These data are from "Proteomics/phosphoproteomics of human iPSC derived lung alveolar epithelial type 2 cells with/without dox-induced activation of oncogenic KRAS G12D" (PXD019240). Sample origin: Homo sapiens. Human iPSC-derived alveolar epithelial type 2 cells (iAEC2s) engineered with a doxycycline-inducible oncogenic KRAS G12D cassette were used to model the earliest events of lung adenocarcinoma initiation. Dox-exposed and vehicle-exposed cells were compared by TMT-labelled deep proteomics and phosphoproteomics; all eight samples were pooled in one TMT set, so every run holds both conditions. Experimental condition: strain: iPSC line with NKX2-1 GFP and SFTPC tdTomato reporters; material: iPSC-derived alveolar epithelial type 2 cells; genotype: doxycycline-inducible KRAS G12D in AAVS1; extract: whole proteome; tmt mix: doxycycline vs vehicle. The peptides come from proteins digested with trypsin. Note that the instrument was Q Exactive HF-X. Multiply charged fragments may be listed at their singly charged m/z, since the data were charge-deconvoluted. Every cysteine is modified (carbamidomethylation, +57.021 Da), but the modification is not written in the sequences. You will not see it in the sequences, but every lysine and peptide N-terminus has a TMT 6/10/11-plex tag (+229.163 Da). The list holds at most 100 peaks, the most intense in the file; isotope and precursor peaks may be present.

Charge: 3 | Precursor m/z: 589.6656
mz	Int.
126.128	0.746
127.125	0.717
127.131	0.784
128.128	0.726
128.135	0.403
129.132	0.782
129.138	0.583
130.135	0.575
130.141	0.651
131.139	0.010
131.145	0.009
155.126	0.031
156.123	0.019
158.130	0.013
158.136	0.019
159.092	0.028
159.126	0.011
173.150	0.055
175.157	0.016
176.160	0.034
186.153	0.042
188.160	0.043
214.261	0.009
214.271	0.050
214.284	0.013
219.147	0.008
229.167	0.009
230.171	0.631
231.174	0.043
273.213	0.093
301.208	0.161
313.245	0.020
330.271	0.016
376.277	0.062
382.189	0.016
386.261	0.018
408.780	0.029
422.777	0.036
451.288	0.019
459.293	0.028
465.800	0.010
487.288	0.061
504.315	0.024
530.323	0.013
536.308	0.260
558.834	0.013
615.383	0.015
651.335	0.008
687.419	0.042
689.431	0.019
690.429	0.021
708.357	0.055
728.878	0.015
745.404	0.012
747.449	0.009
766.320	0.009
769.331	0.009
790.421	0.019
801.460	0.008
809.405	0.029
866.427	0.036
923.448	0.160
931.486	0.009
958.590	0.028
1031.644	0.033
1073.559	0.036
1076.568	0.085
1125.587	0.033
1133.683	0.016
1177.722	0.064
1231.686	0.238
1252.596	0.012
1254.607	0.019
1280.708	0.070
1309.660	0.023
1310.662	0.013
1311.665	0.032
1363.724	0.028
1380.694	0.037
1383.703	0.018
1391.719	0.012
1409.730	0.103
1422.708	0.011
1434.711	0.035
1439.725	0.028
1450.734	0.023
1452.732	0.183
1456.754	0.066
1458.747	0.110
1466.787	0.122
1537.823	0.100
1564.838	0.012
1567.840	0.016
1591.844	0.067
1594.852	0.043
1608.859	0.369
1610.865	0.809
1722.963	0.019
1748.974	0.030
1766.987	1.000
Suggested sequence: AWKGGTGDCK
Reliability: 99%
Other candidates: -
Theoretical neutral mass: 1765.9754 Da | Organism: Homo sapiens | Precursor neutral mass: 1765.975 Da
Peak identities: 376.28 -> y1, 536.31 -> y2, 651.34 -> y3, 708.36 -> y4, 809.41 -> y5, 866.43 -> y6, 923.45 -> y7, 1280.71 -> y8, 1466.79 -> y9, 301.21 -> b1, 487.29 -> b2, 422.78 -> b3^2, 451.29 -> b4^2, 958.59 -> b5, 530.32 -> b6^2, 558.83 -> b7^2, 1231.69 -> b8, 1391.72 -> b9, 273.21 -> a1, 459.29 -> a2, 1363.72 -> a9, 1766.99 -> p, 159.09 -> immonium W, 230.17 -> tag ion, 126.13 -> reporter ion, 127.13 -> reporter ion, 127.13 -> reporter ion, 128.13 -> reporter ion, 128.14 -> reporter ion, 129.13 -> reporter ion, 129.14 -> reporter ion, 130.14 -> reporter ion, 130.14 -> reporter ion, 131.14 -> reporter ion, 131.15 -> reporter ion, 231.17 -> tag ion iso1